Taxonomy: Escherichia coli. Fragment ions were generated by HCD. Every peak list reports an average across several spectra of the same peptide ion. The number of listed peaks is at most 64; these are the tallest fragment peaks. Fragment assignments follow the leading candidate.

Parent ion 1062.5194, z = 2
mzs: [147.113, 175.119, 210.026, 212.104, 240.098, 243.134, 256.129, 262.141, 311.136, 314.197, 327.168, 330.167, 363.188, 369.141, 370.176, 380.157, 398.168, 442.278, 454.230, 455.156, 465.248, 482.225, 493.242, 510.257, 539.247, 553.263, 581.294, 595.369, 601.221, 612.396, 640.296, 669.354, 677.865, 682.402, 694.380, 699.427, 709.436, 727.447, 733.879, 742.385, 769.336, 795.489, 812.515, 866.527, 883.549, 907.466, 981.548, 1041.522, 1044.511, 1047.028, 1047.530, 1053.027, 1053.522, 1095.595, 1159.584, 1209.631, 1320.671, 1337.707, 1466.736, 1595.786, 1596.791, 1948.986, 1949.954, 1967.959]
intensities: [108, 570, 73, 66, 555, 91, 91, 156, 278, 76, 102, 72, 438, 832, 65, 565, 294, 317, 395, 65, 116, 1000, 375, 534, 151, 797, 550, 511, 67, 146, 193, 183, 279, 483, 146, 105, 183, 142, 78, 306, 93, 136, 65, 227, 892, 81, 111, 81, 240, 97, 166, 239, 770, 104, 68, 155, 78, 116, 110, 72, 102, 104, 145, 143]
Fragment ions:
  175.119 y1
  212.104 a2
  240.098 b2
  243.134 int. LE
  256.129 int. SPA
  311.136 b3
  314.197 y2-NH3
  330.167 int. SLE
  370.176 a4
  380.157 b4-H2O
  398.168 b4
  493.242 b5-H2O
  595.369 y5-NH3
  612.396 y5
  640.296 b6
  669.354 y12-H2O++
  682.402 y6-NH3
  699.427 y6
  733.879 y13-H2O++
  769.336 b7
  795.489 y7-NH3
  812.515 y7
  866.527 y8-NH3
  883.549 y8
  907.466 y16++
  981.548 y9-NH3
  1053.522 prec-H2O++
  1095.595 y10-NH3
  1209.631 y11-H2O
  1337.707 y12-H2O
  1466.736 y13-H2O
  1595.786 y14-H2O
  1596.791 y14-H2O M+1
Putative peptide: Q[Gln->pyro-Glu]QASLEEQN[Deamidated]NDALSPAIRR - 70%; alternatively Q[Gln->pyro-Glu]QASLEEQNN[Deamidated]DALSPAIRR - 25%
Protein: Dihydrolipoyllysine-residue succinyltransferase component of 2-oxoglutarate dehydrogenase complex (sucB, P0AFG6)
Position in protein: 102-120
Species: Escherichia coli